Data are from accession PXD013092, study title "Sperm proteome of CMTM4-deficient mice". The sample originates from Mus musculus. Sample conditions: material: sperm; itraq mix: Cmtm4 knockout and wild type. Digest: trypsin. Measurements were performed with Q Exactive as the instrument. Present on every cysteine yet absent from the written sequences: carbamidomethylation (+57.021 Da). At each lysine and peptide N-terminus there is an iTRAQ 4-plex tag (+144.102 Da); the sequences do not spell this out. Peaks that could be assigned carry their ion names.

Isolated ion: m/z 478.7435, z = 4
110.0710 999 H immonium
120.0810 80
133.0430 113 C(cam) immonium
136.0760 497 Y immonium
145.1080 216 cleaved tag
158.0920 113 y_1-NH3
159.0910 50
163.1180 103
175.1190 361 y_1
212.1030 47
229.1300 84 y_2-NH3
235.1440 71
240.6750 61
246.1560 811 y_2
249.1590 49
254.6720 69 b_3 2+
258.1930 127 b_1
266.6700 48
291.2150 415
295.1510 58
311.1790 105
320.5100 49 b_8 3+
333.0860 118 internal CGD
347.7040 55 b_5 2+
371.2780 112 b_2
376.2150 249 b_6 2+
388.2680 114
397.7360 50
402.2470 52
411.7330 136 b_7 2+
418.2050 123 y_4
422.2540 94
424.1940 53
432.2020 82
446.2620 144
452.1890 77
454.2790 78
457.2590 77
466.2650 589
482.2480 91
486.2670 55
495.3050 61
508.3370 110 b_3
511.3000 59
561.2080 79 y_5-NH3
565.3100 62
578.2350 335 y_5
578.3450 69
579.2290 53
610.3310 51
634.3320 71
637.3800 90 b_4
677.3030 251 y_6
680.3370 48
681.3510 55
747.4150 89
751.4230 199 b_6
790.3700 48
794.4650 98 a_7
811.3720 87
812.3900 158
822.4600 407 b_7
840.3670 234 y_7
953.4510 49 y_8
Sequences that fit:
1. LIHEGGAHIYVCGDAR: high
Modifications: only the fixed ones
Calculated mass: 1910.9543 Da
Backbone bonds with an ion: 14 of 15
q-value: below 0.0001
Residues whose order the peaks leave open: G13-D14